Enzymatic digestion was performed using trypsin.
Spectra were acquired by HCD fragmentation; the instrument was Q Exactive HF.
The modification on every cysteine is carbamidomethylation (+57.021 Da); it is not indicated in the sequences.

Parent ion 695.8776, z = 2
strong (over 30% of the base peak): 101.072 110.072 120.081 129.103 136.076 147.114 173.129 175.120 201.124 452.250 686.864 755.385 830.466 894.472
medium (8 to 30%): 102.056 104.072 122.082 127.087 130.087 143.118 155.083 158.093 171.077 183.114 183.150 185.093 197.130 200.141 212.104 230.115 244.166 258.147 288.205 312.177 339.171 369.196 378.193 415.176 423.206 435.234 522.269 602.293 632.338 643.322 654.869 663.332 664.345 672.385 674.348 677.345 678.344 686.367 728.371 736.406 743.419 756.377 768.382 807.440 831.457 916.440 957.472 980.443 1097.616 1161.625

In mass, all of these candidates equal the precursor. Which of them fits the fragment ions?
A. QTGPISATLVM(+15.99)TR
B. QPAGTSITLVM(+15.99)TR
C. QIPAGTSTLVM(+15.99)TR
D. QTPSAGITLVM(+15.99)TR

Final answer: A, QTGPISATLVM(+15.99)TR.

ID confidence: 99%
Ions assigned: y1 175.12, y8 894.47, p-H2O^2 686.86, a1 101.07, y6 736.41, y7 807.44, b2 230.12, b2-H2O 212.10, y4 522.27, y3 423.21, y1-NH3 158.09, y11 1161.63, b8 756.38